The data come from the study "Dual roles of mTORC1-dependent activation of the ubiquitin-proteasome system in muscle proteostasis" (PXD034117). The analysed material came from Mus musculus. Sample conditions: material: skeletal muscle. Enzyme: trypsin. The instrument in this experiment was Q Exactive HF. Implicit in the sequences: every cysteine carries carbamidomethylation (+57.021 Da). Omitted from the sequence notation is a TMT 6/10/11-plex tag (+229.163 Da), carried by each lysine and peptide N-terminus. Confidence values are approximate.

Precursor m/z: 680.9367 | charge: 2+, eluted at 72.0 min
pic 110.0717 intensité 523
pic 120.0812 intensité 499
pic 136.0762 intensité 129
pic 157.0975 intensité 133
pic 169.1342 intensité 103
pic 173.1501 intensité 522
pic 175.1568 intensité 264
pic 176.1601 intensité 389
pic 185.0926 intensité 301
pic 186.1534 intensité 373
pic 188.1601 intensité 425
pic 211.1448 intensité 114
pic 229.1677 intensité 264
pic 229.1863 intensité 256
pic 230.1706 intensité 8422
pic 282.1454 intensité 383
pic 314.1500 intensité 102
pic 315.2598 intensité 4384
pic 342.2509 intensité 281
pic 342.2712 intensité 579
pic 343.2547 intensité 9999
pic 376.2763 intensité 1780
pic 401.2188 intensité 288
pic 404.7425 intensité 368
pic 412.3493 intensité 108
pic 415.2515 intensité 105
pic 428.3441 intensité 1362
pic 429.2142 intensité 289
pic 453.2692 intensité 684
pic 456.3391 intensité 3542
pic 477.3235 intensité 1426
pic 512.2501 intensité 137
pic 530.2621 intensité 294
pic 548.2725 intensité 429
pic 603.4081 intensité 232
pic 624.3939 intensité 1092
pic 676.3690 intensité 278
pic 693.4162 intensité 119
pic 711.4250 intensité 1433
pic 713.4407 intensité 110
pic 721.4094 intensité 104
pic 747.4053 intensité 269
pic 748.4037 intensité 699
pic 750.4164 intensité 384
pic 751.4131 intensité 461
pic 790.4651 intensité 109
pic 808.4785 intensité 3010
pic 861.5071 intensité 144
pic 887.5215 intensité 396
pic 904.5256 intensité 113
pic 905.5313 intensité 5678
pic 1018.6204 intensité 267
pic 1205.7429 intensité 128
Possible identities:
- LIPPSFTK (0.50)
- IIPPSFTK (0.50)
Precursor neutral mass: 1359.859 Da
Ion assignments (best match):
m/z 343.25: b1
m/z 230.17: cleaved tag
m/z 905.53: y6
m/z 315.26: a1
m/z 456.34: b2
m/z 808.48: y5
m/z 376.28: y1
m/z 711.43: y4
m/z 477.32: y2
m/z 428.34: a2
m/z 624.39: y3
m/z 453.27: y6++
m/z 120.08: immonium F
m/z 887.52: y6-H2O
m/z 282.15: internal PPS
m/z 404.74: y5++
m/z 185.09: internal PS
m/z 530.26: internal PPSFT
m/z 429.21: internal PPSF
m/z 1018.62: y7
m/z 157.10: internal PS-CO
m/z 693.42: y4-H2O
m/z 211.14: internal IP
m/z 790.47: y5-H2O